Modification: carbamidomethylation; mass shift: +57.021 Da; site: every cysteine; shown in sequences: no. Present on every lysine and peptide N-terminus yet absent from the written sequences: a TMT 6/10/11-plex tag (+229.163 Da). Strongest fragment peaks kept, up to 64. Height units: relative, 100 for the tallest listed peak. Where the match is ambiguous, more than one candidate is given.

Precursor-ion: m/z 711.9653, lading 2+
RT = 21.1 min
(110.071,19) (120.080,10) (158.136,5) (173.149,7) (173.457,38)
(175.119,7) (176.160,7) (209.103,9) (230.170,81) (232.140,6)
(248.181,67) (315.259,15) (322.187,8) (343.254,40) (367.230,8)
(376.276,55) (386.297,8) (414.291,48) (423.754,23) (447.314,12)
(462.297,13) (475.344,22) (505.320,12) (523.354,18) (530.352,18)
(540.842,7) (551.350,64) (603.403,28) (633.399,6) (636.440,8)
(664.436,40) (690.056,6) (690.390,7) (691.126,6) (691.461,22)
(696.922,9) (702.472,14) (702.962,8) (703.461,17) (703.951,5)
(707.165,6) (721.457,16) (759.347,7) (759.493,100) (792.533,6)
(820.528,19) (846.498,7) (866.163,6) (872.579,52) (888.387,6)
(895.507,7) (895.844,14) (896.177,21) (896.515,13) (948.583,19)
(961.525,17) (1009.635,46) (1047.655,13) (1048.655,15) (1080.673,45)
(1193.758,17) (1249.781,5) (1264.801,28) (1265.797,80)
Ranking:
#1 LAHLGVQVK (prob. 99%)
Modified residues: only the fixed ones; Calculated mass: 1421.9124 Da; Mass error: +2.6 ppm; Matched intensity: 61%; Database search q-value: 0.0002; Protein match: Dolichyl-diphosphooligosaccharide--protein glycosyltransferase subunit 1 (RPN1, P04843); Organism: Homo sapiens; Stretches of unproven order: none
Ion assignments:
(110.071,19)(imm H) (120.080,10)(unassigned) (158.136,5)(unassigned) (173.149,7)(unassigned) (173.457,38)(unassigned)
(175.119,7)(unassigned) (176.160,7)(unassigned) (209.103,9)(int. AH) (230.170,81)(tag ion) (232.140,6)(unassigned)
(248.181,67)(unassigned) (315.259,15)(a1) (322.187,8)(int. AHL) (343.254,40)(b1) (367.230,8)(unassigned)
(376.276,55)(y1) (386.297,8)(a2) (414.291,48)(b2) (423.754,23)(unassigned) (447.314,12)(unassigned)
(462.297,13)(unassigned) (475.344,22)(y2) (505.320,12)(y7++) (523.354,18)(a3) (530.352,18)(unassigned)
(540.842,7)(y8++) (551.350,64)(b3) (603.403,28)(y3) (633.399,6)(unassigned) (636.440,8)(a4)
(664.436,40)(b4) (690.056,6)(unassigned) (690.390,7)(unassigned) (691.126,6)(unassigned) (691.461,22)(unassigned)
(696.922,9)(unassigned) (702.472,14)(y4) (702.962,8)(precursor-H2O++) (703.461,17)(unassigned) (703.951,5)(unassigned)
(707.165,6)(unassigned) (721.457,16)(b5) (759.347,7)(unassigned) (759.493,100)(y5) (792.533,6)(a6)
(820.528,19)(b6) (846.498,7)(unassigned) (866.163,6)(unassigned) (872.579,52)(y6) (888.387,6)(unassigned)
(895.507,7)(unassigned) (895.844,14)(unassigned) (896.177,21)(unassigned) (896.515,13)(unassigned) (948.583,19)(b7)
(961.525,17)(unassigned) (1009.635,46)(y7) (1047.655,13)(b8) (1048.655,15)(b8 isotope) (1080.673,45)(y8)
(1193.758,17)(unassigned) (1249.781,5)(unassigned) (1264.801,28)(unassigned) (1265.797,80)(unassigned)

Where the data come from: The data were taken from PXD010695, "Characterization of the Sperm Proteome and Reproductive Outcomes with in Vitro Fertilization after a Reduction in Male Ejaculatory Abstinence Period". Source organism: Homo sapiens. Sample conditions: material: sperm from semen; clinical group: normal. Peptides were generated by digestion with trypsin. Tandem mass spectra were obtained on Orbitrap Fusion by means of HCD fragmentation.